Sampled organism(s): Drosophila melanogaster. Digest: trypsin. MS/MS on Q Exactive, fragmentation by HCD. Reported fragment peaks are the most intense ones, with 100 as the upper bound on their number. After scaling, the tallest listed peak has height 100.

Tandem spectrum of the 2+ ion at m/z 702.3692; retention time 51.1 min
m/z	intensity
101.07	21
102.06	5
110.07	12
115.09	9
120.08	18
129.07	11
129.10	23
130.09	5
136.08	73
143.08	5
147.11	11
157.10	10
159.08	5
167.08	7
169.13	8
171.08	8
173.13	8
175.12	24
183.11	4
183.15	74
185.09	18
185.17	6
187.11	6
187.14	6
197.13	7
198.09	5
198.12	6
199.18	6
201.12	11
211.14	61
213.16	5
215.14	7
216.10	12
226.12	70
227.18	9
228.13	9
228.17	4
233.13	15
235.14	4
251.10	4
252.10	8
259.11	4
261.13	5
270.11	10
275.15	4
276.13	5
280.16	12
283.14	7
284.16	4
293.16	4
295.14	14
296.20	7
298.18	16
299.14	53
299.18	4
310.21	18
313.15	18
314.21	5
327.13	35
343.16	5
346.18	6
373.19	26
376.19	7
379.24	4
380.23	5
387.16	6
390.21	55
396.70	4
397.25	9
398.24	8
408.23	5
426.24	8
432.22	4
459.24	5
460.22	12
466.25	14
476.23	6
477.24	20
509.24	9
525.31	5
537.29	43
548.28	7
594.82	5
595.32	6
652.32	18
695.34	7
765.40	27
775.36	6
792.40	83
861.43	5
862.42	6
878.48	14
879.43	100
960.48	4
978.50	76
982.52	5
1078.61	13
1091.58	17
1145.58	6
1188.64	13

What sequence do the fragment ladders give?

The precursor has m/z 702.3692 and charge 2+, which gives a neutral mass of 1402.724 Da.

y ions, from the C-terminus, starting at water plus a proton (19.018):
y1 175.12: +156.10 = R
y3 376.19: +201.07 = maybe N + S; order not shown
y4 477.24: +101.05 = T
y5 548.28: +71.04 = A
y6 695.34: +147.06 = F
y7 792.40: +97.06 = P
y8 879.43: +87.03 = S
y9 978.50: +99.07 = V
y10 1091.58: +113.08 = L/I
y11 1188.64: +97.06 = P
Step from the final y ion to the whole peptide (MH+): 215.09 = maybe N + T, or Q + S; order not shown

b ladder, read from the N-terminal end, beginning with a proton (1.007):
b 129.07: +128.06 = maybe Q, or A + G; order not shown
b 216.10: +87.03 = S
b 313.15: +97.05 = P
b 525.31: +212.16 = maybe L/I + V; order not shown

Combined: [128.06]SPLVSPFAT[201.07]R. These steps give only the mass of each gap. L stands for leucine or isoleucine, which have the same mass.

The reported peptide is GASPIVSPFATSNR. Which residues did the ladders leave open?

128.06: GA, 128.059 by calculation
201.07: SN, 201.075 by calculation
The whole peptide comes to 1402.720 Da, against 1402.724 measured.

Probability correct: 0.99
Fragment ions: a2 at 101.07 | imm(F) at 120.08 | b2 at 129.07 | y1 at 175.12 | b3-H2O at 198.09 | b3 at 216.10 | int SPI-H2O at 280.16 | int VSP at 284.16 | b4-H2O at 295.14 | int SPI at 298.18 | int PIV at 310.21 | b4 at 313.15 | y3 at 376.19 | y7++ at 396.70 | b5-H2O at 408.23 | y4-NH3 at 460.22 | y4 at 477.24 | b6 at 525.31 | y10-H2O++ at 537.29 | y5 at 548.28 | y11++ at 594.82 | y11++ M+1 at 595.32 | y6 at 695.34 | y7 at 792.40 | y8 at 879.43 | y9-H2O at 960.48 | y9 at 978.50 | y10 at 1091.58 | y11 at 1188.64